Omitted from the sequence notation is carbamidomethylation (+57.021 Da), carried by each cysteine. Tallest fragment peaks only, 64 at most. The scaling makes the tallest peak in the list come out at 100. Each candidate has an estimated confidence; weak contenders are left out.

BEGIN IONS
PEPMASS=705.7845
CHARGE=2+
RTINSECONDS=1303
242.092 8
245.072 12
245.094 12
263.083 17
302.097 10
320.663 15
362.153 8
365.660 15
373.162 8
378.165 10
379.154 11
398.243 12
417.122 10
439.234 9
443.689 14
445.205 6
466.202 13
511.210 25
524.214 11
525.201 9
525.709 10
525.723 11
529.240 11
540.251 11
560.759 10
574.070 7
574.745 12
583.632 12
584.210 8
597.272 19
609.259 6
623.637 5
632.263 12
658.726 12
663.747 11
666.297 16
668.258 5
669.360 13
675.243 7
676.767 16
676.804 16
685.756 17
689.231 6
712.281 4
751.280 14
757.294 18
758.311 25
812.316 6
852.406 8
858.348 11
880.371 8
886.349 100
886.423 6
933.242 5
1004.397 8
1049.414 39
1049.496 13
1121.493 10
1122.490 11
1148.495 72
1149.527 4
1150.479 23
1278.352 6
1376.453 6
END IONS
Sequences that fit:
  RYYGGCEYVDE, probability 0.99
Precursor mass error: -0.9 ppm
Share of listed intensity explained: 42%
Species: Caulobacter vibrioides
Measured neutral mass: 1409.554 Da
Matched peaks: 245.072 y2-H2O | 263.083 y2 | 362.153 y3 | 378.165 YVD internal | 379.154 b6²⁺ | 466.202 b3-NH3 | 525.201 b8²⁺ | 540.251 b4 | 574.745 b9²⁺ | 597.272 b5 | 632.263 b10²⁺ | 757.294 b6 | 858.348 a7 | 886.349 b7 | 1049.414 b8 | 1148.495 b9

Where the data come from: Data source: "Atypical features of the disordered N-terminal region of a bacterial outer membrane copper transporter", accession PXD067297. Source organism: Caulobacter vibrioides NA1000. The sample: strain: NA1000; medium: PYE. The proteins underwent trypsin digestion. Mass spectrometer used: timsTOF Pro.